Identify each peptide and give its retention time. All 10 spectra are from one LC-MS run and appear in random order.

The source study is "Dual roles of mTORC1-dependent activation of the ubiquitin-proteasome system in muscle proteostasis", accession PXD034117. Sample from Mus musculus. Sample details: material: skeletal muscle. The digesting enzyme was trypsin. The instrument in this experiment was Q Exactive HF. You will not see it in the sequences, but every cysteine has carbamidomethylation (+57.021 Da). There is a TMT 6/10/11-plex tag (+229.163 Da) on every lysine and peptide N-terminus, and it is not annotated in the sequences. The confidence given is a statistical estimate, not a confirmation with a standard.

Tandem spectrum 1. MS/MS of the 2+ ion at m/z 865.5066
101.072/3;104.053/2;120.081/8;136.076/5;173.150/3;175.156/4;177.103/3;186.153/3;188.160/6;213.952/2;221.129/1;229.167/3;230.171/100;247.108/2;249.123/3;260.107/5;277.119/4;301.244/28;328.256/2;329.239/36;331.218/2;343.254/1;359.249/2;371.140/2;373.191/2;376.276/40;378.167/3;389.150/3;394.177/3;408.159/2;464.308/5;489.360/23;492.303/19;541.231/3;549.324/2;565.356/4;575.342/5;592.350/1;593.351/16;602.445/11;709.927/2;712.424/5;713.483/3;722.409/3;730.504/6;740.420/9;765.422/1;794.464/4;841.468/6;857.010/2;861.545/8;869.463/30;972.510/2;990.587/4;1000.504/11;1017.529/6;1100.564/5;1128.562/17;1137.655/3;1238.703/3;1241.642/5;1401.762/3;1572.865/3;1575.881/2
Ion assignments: 101.072 (immonium Q) | 104.053 (immonium M) | 120.081 (immonium F) | 136.076 (immonium Y) | 221.129 (internal TF-CO) | 230.171 (whole tag) | 249.123 (internal TF) | 260.107 (internal MQ) | 277.119 (internal FE) | 301.244 (a1+) | 329.239 (b1+) | 359.249 (y1-NH3+) | 371.140 (internal EMQ-H2O) | 373.191 (internal MQI) | 376.276 (y1+) | 378.167 (internal TFE) | 389.150 (internal EMQ) | 408.159 (internal FEM) | 464.308 (a2+) | 489.360 (y2+) | 492.303 (b2+) | 541.231 (internal YTFE) | 565.356 (a3+) | 575.342 (b3-H2O+) | 593.351 (b3+) | 602.445 (y3+) | 712.424 (a4+) | 713.483 (y4-NH3+) | 722.409 (b4-H2O+) | 730.504 (y4+) | 740.420 (b4+) | 841.468 (a5+) | 861.545 (y5+) | 869.463 (b5+) | 972.510 (a6+) | 990.587 (y6+) | 1000.504 (b6+) | 1100.564 (a7+) | 1128.562 (b7+) | 1137.655 (y7+) | 1238.703 (y8+) | 1241.642 (b8+) | 1401.762 (y9+)
Top hit: VYTFEMQIIK [0.99]
Retention time: 80.7 min

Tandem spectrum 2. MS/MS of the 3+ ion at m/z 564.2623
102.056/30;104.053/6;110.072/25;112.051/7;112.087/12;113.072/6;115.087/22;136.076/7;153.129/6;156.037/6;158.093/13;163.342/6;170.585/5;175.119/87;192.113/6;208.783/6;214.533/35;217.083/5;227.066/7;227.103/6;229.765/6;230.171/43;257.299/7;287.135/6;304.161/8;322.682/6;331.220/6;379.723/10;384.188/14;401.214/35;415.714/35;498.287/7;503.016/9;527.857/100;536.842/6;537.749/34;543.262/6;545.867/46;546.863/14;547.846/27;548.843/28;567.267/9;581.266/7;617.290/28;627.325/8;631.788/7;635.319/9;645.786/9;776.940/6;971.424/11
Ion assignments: 102.056 (immonium E) | 112.087 (immonium R-NH3) | 158.093 (y1-NH3+) | 175.119 (y1+) | 230.171 (whole tag) | 287.135 (y2-NH3+) | 304.161 (y2+) | 322.682 (b3++) | 331.220 (a1+) | 384.188 (y3-NH3+) | 401.214 (y3+) | 415.714 (b5++) | 498.287 (b2-NH3+) | 537.749 (b7++) | 581.266 (b8++) | 617.290 (y5+) | 627.325 (b3-NH3+) | 645.786 (b9++)
Top hit: EREADEDSEPER [0.99]
Retention time: 15.6 min

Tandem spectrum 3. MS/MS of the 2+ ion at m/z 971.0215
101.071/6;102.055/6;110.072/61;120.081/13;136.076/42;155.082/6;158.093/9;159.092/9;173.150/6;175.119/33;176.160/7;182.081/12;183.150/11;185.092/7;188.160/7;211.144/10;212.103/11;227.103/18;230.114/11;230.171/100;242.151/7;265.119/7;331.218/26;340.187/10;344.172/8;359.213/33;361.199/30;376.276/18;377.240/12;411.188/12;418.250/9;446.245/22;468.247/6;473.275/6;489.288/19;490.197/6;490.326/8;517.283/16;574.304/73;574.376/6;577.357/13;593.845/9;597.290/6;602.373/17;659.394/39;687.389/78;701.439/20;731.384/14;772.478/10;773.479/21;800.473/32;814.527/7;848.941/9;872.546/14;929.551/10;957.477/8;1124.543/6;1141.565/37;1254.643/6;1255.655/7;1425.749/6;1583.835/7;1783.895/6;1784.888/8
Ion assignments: 101.071 (immonium Q) | 102.055 (immonium E) | 158.093 (y1-NH3+) | 159.092 (immonium W) | 175.119 (y1+) | 183.150 (internal IP-CO) | 185.092 (internal PS) | 211.144 (internal IP) | 227.103 (internal PE) | 230.171 (whole tag) | 242.151 (internal LQ) | 331.218 (a1+) | 340.187 (internal PEL) | 344.172 (y2-NH3+) | 359.213 (b1+) | 361.199 (y2+) | 411.188 (internal PSPE) | 418.250 (a2+) | 446.245 (b2+) | 468.247 (internal PELQ) | 489.288 (a3+) | 517.283 (b3+) | 574.304 (b4+) | 597.290 (internal PELQE) | 659.394 (a5+) | 687.389 (b5+) | 731.384 (y5+) | 772.478 (a6+) | 800.473 (b6+) | 957.477 (y7+) | 1124.543 (y9-NH3+) | 1141.565 (y9+) | 1254.643 (y10+) | 1255.655 (y10+ isotope)
Top hit: ESAGLIPSPELQEWR [0.99]
Retention time: 70.9 min

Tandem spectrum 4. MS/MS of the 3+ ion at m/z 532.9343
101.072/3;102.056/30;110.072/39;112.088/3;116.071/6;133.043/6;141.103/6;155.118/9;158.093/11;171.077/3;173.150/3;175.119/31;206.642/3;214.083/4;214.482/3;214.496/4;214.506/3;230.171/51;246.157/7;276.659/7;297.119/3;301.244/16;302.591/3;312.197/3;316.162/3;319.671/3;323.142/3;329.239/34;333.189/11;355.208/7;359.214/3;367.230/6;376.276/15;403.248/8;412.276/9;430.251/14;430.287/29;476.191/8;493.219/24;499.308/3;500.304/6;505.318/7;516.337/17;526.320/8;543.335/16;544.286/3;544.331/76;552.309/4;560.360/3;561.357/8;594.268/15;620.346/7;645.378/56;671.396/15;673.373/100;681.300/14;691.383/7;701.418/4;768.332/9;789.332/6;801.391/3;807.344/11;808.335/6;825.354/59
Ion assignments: 102.056 (immonium E) | 112.088 (immonium R-NH3) | 133.043 (immonium C(cam)) | 158.093 (y1-NH3+) | 175.119 (y1+) | 230.171 (whole tag) | 246.157 (y2+) | 301.244 (a1+) | 316.162 (y3-NH3+) | 329.239 (b1+) | 333.189 (y3+) | 412.276 (b2-H2O+) | 430.287 (b2+) | 476.191 (y4-NH3+) | 493.219 (y4+) | 516.337 (a3+) | 526.320 (b3-H2O+) | 544.331 (b3+) | 594.268 (y5+) | 645.378 (a4+) | 673.373 (b4+) | 681.300 (y6+) | 768.332 (y7+) | 807.344 (y8-H2O+) | 825.354 (y8+)
Top hit: VTNEVGSSTCSAR [0.99]
Retention time: 26.1 min

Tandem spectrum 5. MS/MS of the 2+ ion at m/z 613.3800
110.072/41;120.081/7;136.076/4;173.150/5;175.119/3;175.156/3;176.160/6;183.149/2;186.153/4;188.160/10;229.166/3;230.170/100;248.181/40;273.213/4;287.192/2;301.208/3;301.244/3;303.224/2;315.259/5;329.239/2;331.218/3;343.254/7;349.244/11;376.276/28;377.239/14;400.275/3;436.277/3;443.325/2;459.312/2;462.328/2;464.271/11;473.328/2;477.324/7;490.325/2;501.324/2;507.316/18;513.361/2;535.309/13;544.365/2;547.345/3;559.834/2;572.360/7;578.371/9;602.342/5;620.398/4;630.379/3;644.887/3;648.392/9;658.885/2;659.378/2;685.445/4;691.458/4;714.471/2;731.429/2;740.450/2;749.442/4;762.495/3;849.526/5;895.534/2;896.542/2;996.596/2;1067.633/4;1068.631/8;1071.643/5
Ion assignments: 120.081 (immonium F) | 230.170 (whole tag) | 349.244 (a1+) | 376.276 (y1+) | 377.239 (b1+) | 436.277 (a2+) | 459.312 (y2-H2O+) | 464.271 (b2+) | 477.324 (y2+) | 507.316 (a3+) | 535.309 (b3+) | 578.371 (y3+) | 620.398 (a4+) | 630.379 (b4-H2O+) | 648.392 (b4+) | 691.458 (y4+) | 731.429 (b5-H2O+) | 749.442 (b5+) | 762.495 (y5+) | 849.526 (y6+)
Top hit: FSALTTK [0.90]
Retention time: 49.6 min

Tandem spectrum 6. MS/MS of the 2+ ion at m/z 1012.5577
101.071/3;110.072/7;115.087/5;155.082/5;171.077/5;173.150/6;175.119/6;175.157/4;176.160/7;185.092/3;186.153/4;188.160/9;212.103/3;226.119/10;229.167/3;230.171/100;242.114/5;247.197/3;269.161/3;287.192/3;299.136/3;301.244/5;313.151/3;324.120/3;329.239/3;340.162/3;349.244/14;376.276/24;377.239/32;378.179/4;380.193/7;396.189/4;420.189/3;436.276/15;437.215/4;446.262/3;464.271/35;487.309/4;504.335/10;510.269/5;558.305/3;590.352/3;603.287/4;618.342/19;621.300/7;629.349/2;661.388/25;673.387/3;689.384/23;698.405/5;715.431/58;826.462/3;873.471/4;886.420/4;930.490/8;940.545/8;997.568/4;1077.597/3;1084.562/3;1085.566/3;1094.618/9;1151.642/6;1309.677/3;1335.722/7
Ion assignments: 101.071 (immonium Q) | 155.082 (internal PG) | 185.092 (internal SP) | 212.103 (internal PN) | 226.119 (internal PQ) | 230.171 (whole tag) | 242.114 (internal SPG) | 299.136 (internal SGPG) | 313.151 (internal SPGA) | 340.162 (internal QPN) | 349.244 (a1+) | 376.276 (y1+) | 377.239 (b1+) | 380.193 (internal PGPQ) | 396.189 (internal PSGPG) | 436.276 (a2+) | 437.215 (internal PQPN) | 446.262 (b2-H2O+) | 464.271 (b2+) | 487.309 (y2-NH3+) | 504.335 (y2+) | 590.352 (a4+) | 618.342 (b4+) | 661.388 (a5+) | 689.384 (b5+) | 698.405 (y4-NH3+) | 715.431 (y4+) | 826.462 (y5-NH3+) | 873.471 (b7+) | 930.490 (b8+) | 940.545 (y6+) | 997.568 (y7+) | 1077.597 (y8-NH3+) | 1084.562 (b10+) | 1085.566 (b10+ isotope) | 1094.618 (y8+) | 1151.642 (y9+) | 1309.677 (b12+) | 1335.722 (y11+)
Top hit: FSPGAPSGPGPQPNQK [0.99]
Retention time: 42.4 min

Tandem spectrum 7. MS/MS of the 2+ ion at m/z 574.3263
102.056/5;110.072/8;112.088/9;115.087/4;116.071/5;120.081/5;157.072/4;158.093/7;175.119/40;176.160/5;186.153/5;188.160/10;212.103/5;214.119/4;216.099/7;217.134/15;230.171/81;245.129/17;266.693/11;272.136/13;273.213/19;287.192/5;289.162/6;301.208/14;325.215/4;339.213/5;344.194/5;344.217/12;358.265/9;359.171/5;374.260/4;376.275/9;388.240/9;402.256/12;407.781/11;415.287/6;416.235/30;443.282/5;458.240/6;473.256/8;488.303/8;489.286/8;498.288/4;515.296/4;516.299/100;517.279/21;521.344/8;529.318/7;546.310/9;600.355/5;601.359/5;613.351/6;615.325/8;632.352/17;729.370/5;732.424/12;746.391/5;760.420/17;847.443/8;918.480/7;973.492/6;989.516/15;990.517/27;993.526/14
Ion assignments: 112.088 (immonium R-NH3) | 120.081 (immonium F) | 158.093 (y1-NH3+) | 175.119 (y1+) | 230.171 (whole tag) | 272.136 (y2-NH3+) | 273.213 (a1+) | 289.162 (y2+) | 301.208 (b1+) | 344.194 (internal PFV) | 359.171 (internal NPF) | 374.260 (a2+) | 402.256 (b2+) | 458.240 (internal NPFV) | 488.303 (a3+) | 498.288 (b3-H2O+) | 516.299 (b3+) | 613.351 (b4+) | 615.325 (y5-NH3+) | 632.352 (y5+) | 729.370 (y6-NH3+) | 732.424 (a5+) | 746.391 (y6+) | 760.420 (b5+) | 847.443 (y7+)
Top hit: ATNPFVNR [0.99]
Retention time: 36.7 min

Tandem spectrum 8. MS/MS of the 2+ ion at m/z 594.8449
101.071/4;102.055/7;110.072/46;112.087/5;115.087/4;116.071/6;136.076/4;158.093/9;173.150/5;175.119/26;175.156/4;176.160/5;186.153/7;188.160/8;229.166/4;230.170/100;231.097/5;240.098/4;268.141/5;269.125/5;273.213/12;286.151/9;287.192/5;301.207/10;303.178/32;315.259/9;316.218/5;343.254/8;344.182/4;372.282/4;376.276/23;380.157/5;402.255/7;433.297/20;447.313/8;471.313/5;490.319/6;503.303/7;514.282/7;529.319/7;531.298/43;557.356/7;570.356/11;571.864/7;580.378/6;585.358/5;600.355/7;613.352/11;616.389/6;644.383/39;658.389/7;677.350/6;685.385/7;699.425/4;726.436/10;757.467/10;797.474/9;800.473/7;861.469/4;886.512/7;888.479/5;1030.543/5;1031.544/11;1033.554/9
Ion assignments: 101.071 (immonium Q) | 102.055 (immonium E) | 112.087 (immonium R-NH3) | 158.093 (y1-NH3+) | 175.119 (y1+) | 230.170 (whole tag) | 273.213 (a1+) | 286.151 (y2-NH3+) | 301.207 (b1+) | 303.178 (y2+) | 344.182 (internal TEL) | 402.255 (b2+) | 503.303 (a3+) | 531.298 (b3+) | 616.389 (a4+) | 644.383 (b4+) | 658.389 (y5+) | 757.467 (b5+) | 886.512 (b6+) | 888.479 (y7+)
Top hit: ATELIEQR [0.99]
Retention time: 38.4 min

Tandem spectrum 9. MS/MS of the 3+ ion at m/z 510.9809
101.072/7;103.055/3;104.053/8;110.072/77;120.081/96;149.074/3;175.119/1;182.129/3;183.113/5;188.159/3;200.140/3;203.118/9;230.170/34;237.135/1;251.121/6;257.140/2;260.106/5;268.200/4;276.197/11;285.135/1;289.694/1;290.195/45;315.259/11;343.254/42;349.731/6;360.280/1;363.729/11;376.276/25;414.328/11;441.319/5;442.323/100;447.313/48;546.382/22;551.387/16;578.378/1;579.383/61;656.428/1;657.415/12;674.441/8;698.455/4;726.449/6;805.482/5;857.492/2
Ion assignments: 101.072 (immonium Q) | 104.053 (immonium M) | 110.072 (immonium H) | 120.081 (immonium F) | 230.170 (whole tag) | 237.135 (internal VH) | 257.140 (internal HF-CO) | 260.106 (internal MQ) | 285.135 (internal HF) | 290.195 (b3++) | 315.259 (a1+) | 343.254 (b1+) | 363.729 (b4++) | 376.276 (y1+) | 414.328 (a2+) | 442.323 (b2+) | 447.313 (y2+) | 546.382 (y3+) | 551.387 (a3+) | 579.383 (b3+) | 656.428 (y4-H2O+) | 657.415 (y4-NH3+) | 674.441 (y4+) | 698.455 (a4+) | 726.449 (b4+) | 805.482 (y5+) | 857.492 (b5+)
Top hit: LVHFMQVAK [0.99]
Retention time: 56.5 min

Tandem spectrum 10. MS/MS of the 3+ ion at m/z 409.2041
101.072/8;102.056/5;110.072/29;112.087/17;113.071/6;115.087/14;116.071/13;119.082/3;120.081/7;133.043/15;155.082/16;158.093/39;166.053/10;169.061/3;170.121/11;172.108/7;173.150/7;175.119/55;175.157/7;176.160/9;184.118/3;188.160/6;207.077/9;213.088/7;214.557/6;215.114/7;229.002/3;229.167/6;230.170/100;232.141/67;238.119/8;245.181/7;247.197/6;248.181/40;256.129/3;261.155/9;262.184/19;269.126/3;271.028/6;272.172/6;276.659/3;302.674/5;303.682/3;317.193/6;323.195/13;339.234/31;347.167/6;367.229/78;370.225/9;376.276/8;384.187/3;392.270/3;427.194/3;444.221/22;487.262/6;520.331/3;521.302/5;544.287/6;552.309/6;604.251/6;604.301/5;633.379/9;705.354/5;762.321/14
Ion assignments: 110.072 (immonium H) | 112.087 (immonium R-NH3) | 133.043 (immonium C(cam)) | 155.082 (internal PG) | 158.093 (y1-NH3+) | 175.119 (y1+) | 184.118 (b1++) | 213.088 (internal PD) | 215.114 (y2-NH3+) | 230.170 (whole tag) | 232.141 (y2+) | 238.119 (internal PGT-H2O) | 256.129 (internal PGT) | 261.155 (b3++) | 302.674 (b4-H2O++) | 339.234 (a1+) | 347.167 (y3+) | 367.229 (b1+) | 427.194 (y4-NH3+) | 444.221 (y4+) | 521.302 (b3+) | 604.251 (y5+) | 762.321 (y7+)
Top hit: HPGTCPDGR [0.99]
Retention time: 13.0 min